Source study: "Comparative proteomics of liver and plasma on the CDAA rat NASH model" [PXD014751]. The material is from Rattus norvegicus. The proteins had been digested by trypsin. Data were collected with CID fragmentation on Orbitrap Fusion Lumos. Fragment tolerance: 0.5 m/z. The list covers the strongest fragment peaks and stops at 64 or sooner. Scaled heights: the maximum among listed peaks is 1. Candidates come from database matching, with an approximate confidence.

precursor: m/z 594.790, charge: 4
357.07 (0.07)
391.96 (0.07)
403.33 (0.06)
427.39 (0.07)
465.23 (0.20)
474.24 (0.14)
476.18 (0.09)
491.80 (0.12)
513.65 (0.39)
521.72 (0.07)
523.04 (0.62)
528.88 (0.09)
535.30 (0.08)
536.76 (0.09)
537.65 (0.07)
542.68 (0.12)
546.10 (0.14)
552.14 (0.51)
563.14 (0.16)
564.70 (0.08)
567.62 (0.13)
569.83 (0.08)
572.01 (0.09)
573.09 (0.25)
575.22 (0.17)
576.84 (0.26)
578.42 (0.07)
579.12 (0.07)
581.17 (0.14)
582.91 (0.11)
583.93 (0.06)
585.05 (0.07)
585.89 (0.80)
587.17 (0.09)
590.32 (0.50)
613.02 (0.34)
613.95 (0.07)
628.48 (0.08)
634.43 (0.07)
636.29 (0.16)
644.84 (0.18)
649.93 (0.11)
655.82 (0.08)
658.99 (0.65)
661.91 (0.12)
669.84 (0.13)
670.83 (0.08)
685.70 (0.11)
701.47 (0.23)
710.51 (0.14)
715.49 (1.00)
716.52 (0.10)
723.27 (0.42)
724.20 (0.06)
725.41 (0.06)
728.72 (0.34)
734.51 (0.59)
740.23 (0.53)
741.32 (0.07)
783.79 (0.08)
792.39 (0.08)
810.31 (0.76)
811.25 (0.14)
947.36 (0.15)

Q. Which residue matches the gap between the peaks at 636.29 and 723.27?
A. Gap of 86.98 observed, consistent with residue mass 87.03 for serine (S).

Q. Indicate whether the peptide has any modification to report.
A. Yes, the peptide is modified: a TMT 6/10/11-plex tag on the N-terminus, a TMT 6/10/11-plex tag on K2, carbamidomethylation on C7 and carbamidomethylation on C12.

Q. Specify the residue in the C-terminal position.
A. Arginine, i.e. R.

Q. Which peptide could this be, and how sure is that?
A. [TMT6plex]-HK[TMT6plex]EESSC[Carbamidomethyl]IHSSC[Carbamidomethyl]TAER [0.99]

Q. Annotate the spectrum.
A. 357.07 (y3-H2O); 427.39 (b3(2+)); 474.24 (y8(2+)); 476.18 (y4); 491.80 (b4(2+)); 521.72 (y9-H2O(2+)); 523.04 (b9(3+)); 535.30 (b5(2+)); 552.14 (b10(3+)); 581.17 (b11(3+)); 590.32 (p-H2O(4+)); 636.29 (y5); 658.99 (b7(2+)); 715.49 (b8(2+)); 723.27 (y6); 724.20 (y6+i); 783.79 (b9(2+)); 792.39 (y7-H2O); 810.31 (y7); 811.25 (y7+i); 947.36 (y8)

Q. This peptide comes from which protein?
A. Alpha-1-inhibitor 3 (A1i3, P14046), residues 423 to 438 (shared; other genes: 2).

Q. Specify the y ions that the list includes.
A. y4, y5, y6, y7 and y8.

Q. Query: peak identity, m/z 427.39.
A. It is b3(2+) at m/z 427.39: the first 3 residues (HKE), charge 2+.

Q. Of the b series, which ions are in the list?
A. b3, b4, b5, b7, b8, b9, b10 and b11.